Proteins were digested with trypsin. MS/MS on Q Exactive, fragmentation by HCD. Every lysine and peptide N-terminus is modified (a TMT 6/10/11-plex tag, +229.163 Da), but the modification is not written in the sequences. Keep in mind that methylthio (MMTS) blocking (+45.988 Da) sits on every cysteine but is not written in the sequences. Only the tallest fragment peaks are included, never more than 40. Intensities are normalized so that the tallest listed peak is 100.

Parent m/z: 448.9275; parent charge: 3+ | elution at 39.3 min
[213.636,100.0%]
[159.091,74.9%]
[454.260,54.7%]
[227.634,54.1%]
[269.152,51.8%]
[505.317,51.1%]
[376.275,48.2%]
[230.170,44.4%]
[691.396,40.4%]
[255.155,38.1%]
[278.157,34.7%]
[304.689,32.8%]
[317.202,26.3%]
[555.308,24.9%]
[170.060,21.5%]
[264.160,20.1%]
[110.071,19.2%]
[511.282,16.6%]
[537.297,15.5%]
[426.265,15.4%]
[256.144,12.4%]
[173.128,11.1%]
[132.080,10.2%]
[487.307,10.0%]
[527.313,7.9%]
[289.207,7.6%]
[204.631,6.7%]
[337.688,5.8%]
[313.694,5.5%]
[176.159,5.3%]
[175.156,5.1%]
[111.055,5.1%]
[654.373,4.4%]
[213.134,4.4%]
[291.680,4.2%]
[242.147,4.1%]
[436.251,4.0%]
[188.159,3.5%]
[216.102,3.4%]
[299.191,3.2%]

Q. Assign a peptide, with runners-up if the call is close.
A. {"SHTVWEK": "99%"}

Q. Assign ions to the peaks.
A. 159.09: immonium W; 454.26: b2+; 227.63: b2++; 269.15: b3-H2O++; 505.32: y2+; 376.28: y1+; 230.17: intact tag; 691.40: y3+; 278.16: b3++; 317.20: b1+; 555.31: b3+; 264.16: y4+++; 110.07: immonium H; 537.30: b3-H2O+; 426.27: a2+; 487.31: y2-H2O+; 527.31: a3+; 289.21: a1+; 337.69: y3-NH3++; 654.37: b4+; 436.25: b2-H2O+